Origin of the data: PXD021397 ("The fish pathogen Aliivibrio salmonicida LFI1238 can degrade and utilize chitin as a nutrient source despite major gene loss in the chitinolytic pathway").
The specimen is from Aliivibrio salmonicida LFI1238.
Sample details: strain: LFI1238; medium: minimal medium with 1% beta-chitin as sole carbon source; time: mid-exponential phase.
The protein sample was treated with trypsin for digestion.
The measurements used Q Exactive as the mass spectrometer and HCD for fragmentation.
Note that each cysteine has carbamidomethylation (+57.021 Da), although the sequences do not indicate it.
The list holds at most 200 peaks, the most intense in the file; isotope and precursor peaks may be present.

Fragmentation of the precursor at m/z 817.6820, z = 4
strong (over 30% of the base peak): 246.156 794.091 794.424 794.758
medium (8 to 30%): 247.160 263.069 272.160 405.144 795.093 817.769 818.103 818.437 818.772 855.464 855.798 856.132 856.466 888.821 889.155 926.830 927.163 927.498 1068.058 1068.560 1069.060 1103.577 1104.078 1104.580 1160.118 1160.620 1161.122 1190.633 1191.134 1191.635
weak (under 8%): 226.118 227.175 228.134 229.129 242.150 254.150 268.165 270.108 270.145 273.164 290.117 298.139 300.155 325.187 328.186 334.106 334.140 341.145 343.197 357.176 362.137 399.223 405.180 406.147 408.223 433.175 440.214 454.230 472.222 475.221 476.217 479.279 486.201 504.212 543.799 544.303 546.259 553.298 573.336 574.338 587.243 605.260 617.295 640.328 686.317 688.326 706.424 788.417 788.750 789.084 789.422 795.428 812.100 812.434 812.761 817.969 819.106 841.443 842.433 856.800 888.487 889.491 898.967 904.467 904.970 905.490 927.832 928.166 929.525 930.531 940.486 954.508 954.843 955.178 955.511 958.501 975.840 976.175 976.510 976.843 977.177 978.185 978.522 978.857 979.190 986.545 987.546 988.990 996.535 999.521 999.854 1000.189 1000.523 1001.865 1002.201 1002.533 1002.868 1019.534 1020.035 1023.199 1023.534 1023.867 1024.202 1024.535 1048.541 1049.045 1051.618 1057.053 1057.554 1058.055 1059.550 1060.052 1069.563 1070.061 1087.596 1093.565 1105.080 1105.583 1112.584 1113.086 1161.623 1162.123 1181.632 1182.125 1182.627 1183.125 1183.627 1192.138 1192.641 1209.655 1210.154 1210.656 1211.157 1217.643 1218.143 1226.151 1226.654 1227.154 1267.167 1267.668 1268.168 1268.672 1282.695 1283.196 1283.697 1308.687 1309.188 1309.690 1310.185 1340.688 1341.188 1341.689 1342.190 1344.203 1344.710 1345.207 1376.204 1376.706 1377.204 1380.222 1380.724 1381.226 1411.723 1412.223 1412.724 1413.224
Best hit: TVAAM(+15.99)DVLAPGIGEIIGGSQREERLDVLDAR
Est. probability: 0.90
Mass error: +1.8 ppm; Explained intensity: 59%; Bond coverage: 13 of 30; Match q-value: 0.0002; Protein: Asparagine--tRNA ligase (asnS, B6EKD0); Position in protein: 376-406; Neutral mass: 3266.699 Da
Peaks accounted for:
246.156: y(2)
794.424: y(22)+++ iso1
794.091: y(22)+++
794.758: y(22)+++ iso2
855.798: y(24)+++ iso1
856.132: y(24)+++ iso2
855.464: y(24)+++
795.093: y(22)+++ iso3
272.160: b(3)
927.163: y(26)+++ iso1
1191.134: y(22)++ iso1
927.498: y(26)+++ iso2
856.466: y(24)+++ iso3
405.144: int. AAM(+15.99)D
888.821: y(25)+++ iso1
247.160: y(2) iso1
263.069: int. M(+15.99)D
889.155: y(25)+++ iso2
1191.635: y(22)++ iso2
1190.633: y(22)++
926.830: y(26)+++
1023.534: y(29)+++ iso1
888.487: y(25)+++
362.137: int. M(+15.99)DV
334.106: int. AM(+15.99)D
927.832: y(26)+++ iso3
976.175: y(27)+++ iso1
1023.867: y(29)+++ iso2
976.510: y(27)+++ iso2
573.336: y(5)
1182.627: y(22)-NH3++ iso1
343.197: b(4)
976.843: y(27)+++ iso3
1024.202: y(29)+++ iso3
1182.125: y(22)-NH3++
889.491: y(25)+++ iso3
999.854: y(28)+++ iso1
543.799: y(9)++
1023.199: y(29)+++
290.117: int. AAM(+15.99)
975.840: y(27)+++
1000.189: y(28)+++ iso2
1192.138: y(22)++ iso3
1226.654: y(23)++ iso1
1183.125: y(22)-NH3++ iso2
978.522: b(11)-CH4SO
328.186: int. DVL
325.187: b(4)-H2O
433.175: int. AM(+15.99)DV
226.118: int. APG
1000.523: y(28)+++ iso3
999.521: y(28)+++
229.129: y(2)-NH3
254.150: b(3)-H2O
686.317: b(7)-H2O
587.243: b(6)-H2O
605.260: b(6)
268.165: int. PGI
1227.154: y(23)++ iso2
1057.554: y(19)++ iso1
544.303: y(9)++ iso1
1283.196: y(24)++ iso1
1181.632: y(22)-H2O++
300.155: int. IGE
454.230: int. PGIGE
1283.697: y(24)++ iso2
1049.045: y(19)-NH3++ iso1
1048.541: y(19)-NH3++
1226.151: y(23)++
1057.053: y(19)++
406.147: int. AAM(+15.99)D iso1
472.222: b(5)-H2O
1058.055: y(19)++ iso2
273.164: b(3) iso1
1217.643: y(23)-NH3++
1183.627: y(22)-NH3++ iso3
357.176: int. GIGE
399.223: int. DVLA
242.150: int. VAA
1020.035: y(18)-H2O++ iso1
1218.143: y(23)-NH3++ iso1
574.338: y(5) iso1
1282.695: y(24)++
1019.534: y(18)-H2O++
898.967: y(16)-NH3++
227.175: int. II
640.328: b(7)-CH4SO
479.279: y(8)++
228.134: int. GIG
475.221: int. M(+15.99)DVL